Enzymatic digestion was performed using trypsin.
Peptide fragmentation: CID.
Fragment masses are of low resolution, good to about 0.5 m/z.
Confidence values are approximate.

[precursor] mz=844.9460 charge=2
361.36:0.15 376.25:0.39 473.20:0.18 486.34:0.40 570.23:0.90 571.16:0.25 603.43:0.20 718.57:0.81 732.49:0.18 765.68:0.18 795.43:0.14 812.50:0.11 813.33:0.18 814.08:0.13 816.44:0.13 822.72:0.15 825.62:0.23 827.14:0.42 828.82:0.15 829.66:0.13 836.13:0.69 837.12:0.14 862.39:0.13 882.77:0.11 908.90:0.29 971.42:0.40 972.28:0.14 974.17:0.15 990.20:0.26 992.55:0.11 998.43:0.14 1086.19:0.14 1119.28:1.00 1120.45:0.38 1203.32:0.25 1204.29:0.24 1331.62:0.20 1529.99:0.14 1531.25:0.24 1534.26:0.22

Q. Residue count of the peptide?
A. Number of residues: 10.

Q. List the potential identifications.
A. [+229.1629]-MLEEEEEPPK[+229.1629] (confidence 0.99)

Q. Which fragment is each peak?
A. 361.36 is b1; 376.25 is y1; 473.20 is y2; 570.23 is y3; 571.16 is y3 isotope; 603.43 is b3; 732.49 is b4; 836.13 is precursor-H2O++; 990.20 is b6; 1119.28 is b7; 1120.45 is b7 isotope

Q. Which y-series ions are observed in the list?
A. y1, y2 and y3.

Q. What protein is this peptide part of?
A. Histamine N-methyltransferase (Hnmt, Q91VF2, Mus musculus), residues 127 to 136.

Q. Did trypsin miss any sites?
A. No site was missed.

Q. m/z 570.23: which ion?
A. The ion observed at m/z 570.23 is y3. It represents the last 3 residues (PPK), charge 1+.